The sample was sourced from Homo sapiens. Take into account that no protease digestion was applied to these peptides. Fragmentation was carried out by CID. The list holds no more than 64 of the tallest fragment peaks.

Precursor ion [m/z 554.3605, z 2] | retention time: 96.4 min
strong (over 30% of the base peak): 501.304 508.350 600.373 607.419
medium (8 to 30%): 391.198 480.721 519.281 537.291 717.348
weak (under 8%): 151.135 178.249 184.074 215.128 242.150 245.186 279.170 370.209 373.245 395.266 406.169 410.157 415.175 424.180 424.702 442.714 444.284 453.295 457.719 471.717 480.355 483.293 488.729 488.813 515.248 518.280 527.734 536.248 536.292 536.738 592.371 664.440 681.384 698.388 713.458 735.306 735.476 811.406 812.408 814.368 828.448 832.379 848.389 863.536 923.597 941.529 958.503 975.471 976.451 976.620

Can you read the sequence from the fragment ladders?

The neutral mass of the precursor (m/z 554.3605, 2+) is 1106.706 Da.

Reading from the C-terminal end, the y series starts at water plus a proton (19.018):
y2 245.186: +226.168 = tentatively L/I + L/I
y3 373.245: +128.059 = Q
y4 444.284: +71.039 = A
y5 501.304: +57.020 = G
y6 600.373: +99.069 = V
y7 713.458: +113.085 = L/I
y9 923.597: +210.139 = possibly L/I + P (order not shown)
Remaining mass between the last y ion and MH+: 184.12 = possibly A + L/I (order not shown)

b series from the N-terminal end, starting value H+ (1.007):
b(n) 395.266: +394.259 = an open gap
b(n) 508.350: +113.084 = L/I
b(n) 607.419: +99.069 = V
b(n) 664.440: +57.021 = G
b(n) 735.476: +71.036 = A
b(n) 863.536: +128.060 = Q
b(n) 976.620: +113.084 = L/I
Subtracting water and the last b ion from MH+: 113.08 = L/I

These singly charged ions give only part of the sequence: [184.12 Da][210.139 Da]LVGAQLL. I and L are not distinguished.

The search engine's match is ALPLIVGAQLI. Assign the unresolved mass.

Gap 184.12 -> AL (184.121)
Gap 210.139 -> PL (210.137)
The peptide's calculated mass is 1106.706 Da.

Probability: 99%
Ion assignments:
245.186,y2
373.245,y3
444.284,y4
501.304,y5
600.373,y6
713.458,y7
923.597,y9
395.266,b4
508.350,b5
607.419,b6
664.440,b7
735.476,b8
863.536,b9
976.620,b10
480.355,a5
242.150,int QL
370.209,int GAQL